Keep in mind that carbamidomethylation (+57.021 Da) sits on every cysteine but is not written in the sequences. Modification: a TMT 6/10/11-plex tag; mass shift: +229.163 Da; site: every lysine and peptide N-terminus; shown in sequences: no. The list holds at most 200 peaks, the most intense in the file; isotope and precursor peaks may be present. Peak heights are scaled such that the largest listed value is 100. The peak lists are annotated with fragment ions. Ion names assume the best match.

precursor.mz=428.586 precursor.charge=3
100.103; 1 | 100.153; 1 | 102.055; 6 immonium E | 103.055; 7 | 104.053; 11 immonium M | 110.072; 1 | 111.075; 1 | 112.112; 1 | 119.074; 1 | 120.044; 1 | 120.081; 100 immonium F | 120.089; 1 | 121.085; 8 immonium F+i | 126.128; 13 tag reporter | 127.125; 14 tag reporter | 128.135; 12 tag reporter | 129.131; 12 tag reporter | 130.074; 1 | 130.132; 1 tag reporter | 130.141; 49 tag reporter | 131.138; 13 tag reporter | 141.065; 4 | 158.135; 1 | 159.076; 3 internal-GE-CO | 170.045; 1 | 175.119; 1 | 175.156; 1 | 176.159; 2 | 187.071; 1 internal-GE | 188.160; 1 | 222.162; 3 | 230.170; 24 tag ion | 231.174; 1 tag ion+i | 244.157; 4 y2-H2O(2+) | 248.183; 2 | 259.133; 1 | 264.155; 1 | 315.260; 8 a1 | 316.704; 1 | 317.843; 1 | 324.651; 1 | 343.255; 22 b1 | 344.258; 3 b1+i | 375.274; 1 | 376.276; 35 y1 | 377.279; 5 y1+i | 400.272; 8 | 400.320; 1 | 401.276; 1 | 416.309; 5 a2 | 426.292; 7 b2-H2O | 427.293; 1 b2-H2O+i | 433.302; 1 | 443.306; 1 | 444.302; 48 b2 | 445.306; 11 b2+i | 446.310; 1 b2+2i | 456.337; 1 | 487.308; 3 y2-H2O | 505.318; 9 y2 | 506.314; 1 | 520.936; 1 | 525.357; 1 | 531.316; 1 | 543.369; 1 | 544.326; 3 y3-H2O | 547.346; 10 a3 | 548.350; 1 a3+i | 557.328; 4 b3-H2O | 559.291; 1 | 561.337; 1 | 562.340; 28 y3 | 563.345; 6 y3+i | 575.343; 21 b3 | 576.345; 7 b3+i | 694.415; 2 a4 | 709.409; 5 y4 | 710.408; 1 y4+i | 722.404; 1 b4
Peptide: LTMFGEK
Chance of being right: 0.99
Modifications: only the fixed ones
Molecular formula: C53[13C]8H100N10[15N]2O15S
Theoretical neutral mass: 1282.7361 Da
Bond coverage: 6 of 6
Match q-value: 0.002

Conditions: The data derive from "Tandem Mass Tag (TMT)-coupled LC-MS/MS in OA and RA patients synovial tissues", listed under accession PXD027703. The sample was taken from Homo sapiens. Recorded for this sample: run type: fraction series; material: synovial tissue; mixed groups: rheumatoid arthritis pools and osteoarthritis pools; extract: high pH reversed-phase peptide fraction. The digestion used trypsin. The spectra come from Q Exactive, and fragmentation was by HCD.